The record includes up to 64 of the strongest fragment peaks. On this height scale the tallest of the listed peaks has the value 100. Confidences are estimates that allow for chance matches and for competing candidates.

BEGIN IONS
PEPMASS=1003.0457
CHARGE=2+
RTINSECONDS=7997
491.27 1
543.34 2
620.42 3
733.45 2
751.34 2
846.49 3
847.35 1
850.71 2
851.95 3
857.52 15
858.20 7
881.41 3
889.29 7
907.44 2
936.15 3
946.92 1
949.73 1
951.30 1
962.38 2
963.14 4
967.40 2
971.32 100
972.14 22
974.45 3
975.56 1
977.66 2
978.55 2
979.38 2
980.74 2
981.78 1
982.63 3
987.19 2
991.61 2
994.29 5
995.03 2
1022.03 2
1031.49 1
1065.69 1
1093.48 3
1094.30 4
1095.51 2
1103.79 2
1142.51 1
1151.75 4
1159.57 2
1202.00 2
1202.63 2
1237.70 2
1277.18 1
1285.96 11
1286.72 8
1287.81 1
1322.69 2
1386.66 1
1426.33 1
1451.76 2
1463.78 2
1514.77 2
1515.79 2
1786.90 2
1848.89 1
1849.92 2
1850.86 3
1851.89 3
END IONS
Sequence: (+304.21)-WELLQQM(+15.99)NVGTRPI (leaning, 80%)
Measured neutral mass: 2004.077 Da
Explained peaks: 543.34 y5; 620.42 b2; 733.45 b3; 846.49 b4; 847.35 b4+i; 974.45 b5; 975.56 b5+i; 1159.57 y10

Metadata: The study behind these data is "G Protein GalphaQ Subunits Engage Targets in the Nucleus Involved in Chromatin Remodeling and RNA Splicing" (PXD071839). The sample was obtained from Homo sapiens. Recorded for this sample: strain: HEK293A; material: cells; extract: streptavidin pulldown of biotinylated proteins; multiplexed conditions: Galphaq(Q209L)-TurboID, Galphaq(wild type)-TurboID, TurboID-CaaX control. The digestion used trypsin. The instrument was Orbitrap Fusion, and the fragmentation method was CID. MS2 resolution: low (0.5 m/z tolerance).